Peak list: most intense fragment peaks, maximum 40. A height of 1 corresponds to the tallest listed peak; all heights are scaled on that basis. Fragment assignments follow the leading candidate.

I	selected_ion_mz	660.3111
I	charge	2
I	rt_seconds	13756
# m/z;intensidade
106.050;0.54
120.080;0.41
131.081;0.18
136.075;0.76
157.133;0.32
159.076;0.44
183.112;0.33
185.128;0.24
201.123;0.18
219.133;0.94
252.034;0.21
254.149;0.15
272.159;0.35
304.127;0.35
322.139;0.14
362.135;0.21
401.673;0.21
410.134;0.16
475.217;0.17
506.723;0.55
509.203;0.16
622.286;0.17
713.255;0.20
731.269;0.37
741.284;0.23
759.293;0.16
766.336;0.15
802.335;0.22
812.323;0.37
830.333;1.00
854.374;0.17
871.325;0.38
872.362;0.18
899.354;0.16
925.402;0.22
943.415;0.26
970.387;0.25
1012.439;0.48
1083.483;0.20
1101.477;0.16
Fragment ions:
y(1) 106.050
y(2) 219.133
b(2) 159.076
b(3) 322.139
b(6) 731.269
b(7) 830.333
b(8) 943.415
b(10) 1101.477
y(2)-18 201.123
y(3)-18 272.159
b(3)-18 304.127
b(6)-18 713.255
b(7)-64 766.336
b(7)-18 812.323
b(8)-18 925.402
b(9)-18 1012.439
b(10)-18 1083.483
a(2) 131.081
a(7) 802.335
internal AI-28 157.133
internal AI 185.128
internal DM[+15.9949]V 362.135
internal FDM[+15.9949] 410.134
internal DM[+15.9949]VI 475.217
internal FDM[+15.9949]V 509.203
immonium F 120.080
immonium Y 136.075
Interpretation: ASYFDM[+15.9949]VISAIS
Match confidence: 99%
PTMs: oxidation on M6
Calculated monoisotopic mass: 1318.6115 Da
Error: -2.9 ppm
Matched intensity: 75%
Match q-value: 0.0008
Measured neutral mass: 1318.608 Da
Termini: one end was not made by the enzyme

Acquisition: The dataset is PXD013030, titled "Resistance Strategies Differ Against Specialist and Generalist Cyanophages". Proteolytic enzyme: trypsin. Fragmentation was carried out by HCD, with Q Exactive as the instrument.